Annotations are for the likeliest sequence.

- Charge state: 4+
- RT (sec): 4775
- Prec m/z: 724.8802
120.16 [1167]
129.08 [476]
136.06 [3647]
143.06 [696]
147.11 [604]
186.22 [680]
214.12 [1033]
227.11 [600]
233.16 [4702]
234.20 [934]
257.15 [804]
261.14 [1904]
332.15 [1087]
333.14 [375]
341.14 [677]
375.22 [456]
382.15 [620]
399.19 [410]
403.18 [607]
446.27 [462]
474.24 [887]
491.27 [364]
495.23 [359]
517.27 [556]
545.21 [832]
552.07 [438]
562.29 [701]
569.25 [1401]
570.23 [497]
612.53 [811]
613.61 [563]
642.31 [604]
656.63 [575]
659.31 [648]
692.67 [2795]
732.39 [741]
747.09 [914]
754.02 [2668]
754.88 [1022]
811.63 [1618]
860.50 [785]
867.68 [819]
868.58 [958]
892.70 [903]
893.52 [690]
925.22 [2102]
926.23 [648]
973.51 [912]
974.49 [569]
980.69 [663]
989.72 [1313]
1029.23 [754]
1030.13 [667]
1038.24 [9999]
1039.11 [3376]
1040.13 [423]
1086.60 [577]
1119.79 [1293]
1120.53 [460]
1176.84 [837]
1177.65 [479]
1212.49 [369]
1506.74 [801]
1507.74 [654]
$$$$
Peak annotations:
y1 +K	147.11
y4 +KEI	517.27
y7 +TGG	732.39
y8 +Q	860.50
y9 +L	973.51
y10 +I	1086.60
y11++ +H	612.53
y13 +PW	1506.74
y13++	754.02
y14++ +D	811.63
y16++ +NI	925.22
y17++ +E	989.72
y18++ +P	1038.24
y18+++	692.67
y19++ +Y	1119.79
y19+++	747.09
y20++ +N	1176.84
b2 +FI	261.14
b3 +A	332.15
b4 +A	403.18
b5 +A	474.24
b6 +A	545.21
b7 +N	659.31
y1-H2O	129.08
b7-NH3	642.31
a2	233.16
a4	375.22
a5	446.27
Imm-F	120.16
Imm-Y	136.06
y9 M+1	974.49
y13 M+1	1507.74
Proposed sequence: FIAAAANYPENIDPWHILQTGGKEIK
Confidence: 99%
Other contenders: none close
Chemical formula: C134H202N34O38; Observed mass: 2895.492 Da

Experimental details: Enzymatic digestion was performed using trypsin. The spectra come from Orbitrap Fusion, and fragmentation was by HCD. Fragment masses are of low resolution, good to about 0.5 m/z.